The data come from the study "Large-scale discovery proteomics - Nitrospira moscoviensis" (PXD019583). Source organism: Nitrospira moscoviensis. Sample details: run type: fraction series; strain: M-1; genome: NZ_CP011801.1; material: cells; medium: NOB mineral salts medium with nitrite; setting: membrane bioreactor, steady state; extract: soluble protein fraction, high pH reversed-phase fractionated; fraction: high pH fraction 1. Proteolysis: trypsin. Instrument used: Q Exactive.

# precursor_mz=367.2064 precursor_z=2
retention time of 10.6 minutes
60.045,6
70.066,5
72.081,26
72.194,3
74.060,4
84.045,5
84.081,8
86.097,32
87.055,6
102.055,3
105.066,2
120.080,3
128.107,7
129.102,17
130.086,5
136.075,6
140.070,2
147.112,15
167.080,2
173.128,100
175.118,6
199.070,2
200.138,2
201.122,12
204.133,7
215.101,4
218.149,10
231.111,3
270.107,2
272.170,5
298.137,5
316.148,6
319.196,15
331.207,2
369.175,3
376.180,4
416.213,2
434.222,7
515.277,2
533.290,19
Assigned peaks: 147.112 = y1; 218.149 = y2; 319.196 = y3; 434.222 = y4; 533.290 = y5; 201.122 = b2; 129.102 = y1-H2O; 130.086 = y1-NH3; 200.138 = y2-H2O; 416.213 = y4-H2O; 515.277 = y5-H2O; 60.045 = a1; 173.128 = a2; 215.101 = internal VD; 298.137 = internal VDT-H2O; 316.148 = internal VDT; 72.081 = imm. V; 74.060 = imm. T; 84.081 = imm. K-NH3; 86.097 = imm. L/I
Possible sequences:
1) SIVDTAK | firm
Mods: none
Intensity explained: 79%
Bond coverage: 5 of 6
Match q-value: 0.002
Protein: Transketolase (Tktl, A0A0K2GG43)
Protein positions: 611-617
Taxon: Nitrospira moscoviensis
Observed mass: 732.398 Da
Order not fixed by the main ion series: S1-I2